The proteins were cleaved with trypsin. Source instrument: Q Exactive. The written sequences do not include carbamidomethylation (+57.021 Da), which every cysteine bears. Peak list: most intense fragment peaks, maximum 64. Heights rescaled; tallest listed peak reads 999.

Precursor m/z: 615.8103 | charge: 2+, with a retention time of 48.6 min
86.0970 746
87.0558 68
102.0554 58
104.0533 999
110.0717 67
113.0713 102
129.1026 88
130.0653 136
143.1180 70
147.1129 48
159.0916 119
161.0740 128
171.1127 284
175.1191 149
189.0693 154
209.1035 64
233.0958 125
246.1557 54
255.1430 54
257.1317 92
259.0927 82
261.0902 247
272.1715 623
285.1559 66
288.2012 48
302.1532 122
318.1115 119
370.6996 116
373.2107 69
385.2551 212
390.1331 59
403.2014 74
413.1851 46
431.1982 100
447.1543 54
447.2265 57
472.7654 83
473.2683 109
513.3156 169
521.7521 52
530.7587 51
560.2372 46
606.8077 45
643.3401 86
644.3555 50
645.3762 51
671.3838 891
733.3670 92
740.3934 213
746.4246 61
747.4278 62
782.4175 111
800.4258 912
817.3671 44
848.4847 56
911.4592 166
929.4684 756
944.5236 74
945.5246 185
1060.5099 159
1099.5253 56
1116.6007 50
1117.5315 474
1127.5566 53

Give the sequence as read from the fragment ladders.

A precursor at m/z 615.8103 with charge 2+ means a neutral mass of 1229.606 Da.

The y series goes from the C-terminus, and its starting value is water plus a proton (19.018):
y1 175.1191: +156.1013 = R
y2 272.1715: +97.0524 = P
y3 385.2551: +113.0836 = L/I
y4 513.3156: +128.0605 = Q
y6 671.3838: +158.0682 = a mass that would fit A + S, or G + T
y7 800.4258: +129.0420 = E
y8 929.4684: +129.0426 = E
y9 1060.5099: +131.0415 = M
y10 1117.5315: +57.0216 = G
From the last y ion to the intact peptide (MH+): 113.08 = L/I

b series | from N-terminus | start H+ (1.007):
b2 171.1127: +170.1054 = a mass that would fit A + V, or G + L/I
b3 302.1532: +131.0405 = M
b4 431.1982: +129.0450 = E
b5 560.2372: +129.0390 = E

These singly charged ions give only part of the sequence: LGMEE{158.0682}QLPR. L = Leu or Ile.

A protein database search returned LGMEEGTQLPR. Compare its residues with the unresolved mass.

158.0682 Da is GT, whose residues add up to 158.069.
The peptide's calculated mass is 1229.607 Da.

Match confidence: almost certain
Interpreted peaks: 175.12 [y(1)], 272.17 [y(2)], 385.26 [y(3)], 513.32 [y(4)], 671.38 [y(6)], 800.43 [y(7)], 929.47 [y(8)], 1060.51 [y(9)], 530.76 [y(9)++], 1117.53 [y(10)], 171.11 [b(2)], 302.15 [b(3)], 431.20 [b(4)], 560.24 [b(5)], 255.14 [y(2)-NH3], 782.42 [y(7)-H2O], 911.46 [y(8)-H2O], 521.75 [y(9)-H2O++], 1099.53 [y(10)-H2O], 413.19 [b(4)-H2O], 143.12 [a(2)], 403.20 [a(4)], 606.81 [precursor-H2O++], 161.07 [int(GM-CO)], 189.07 [int(GM)], 233.10 [int(ME-CO)], 259.09 [int(EE)], 261.09 [int(ME)], 318.11 [int(GME)], 390.13 [int(MEE)], 447.15 [int(GMEE)], 86.10 [Imm-L/I], 102.06 [Imm-E], 104.05 [Imm-M]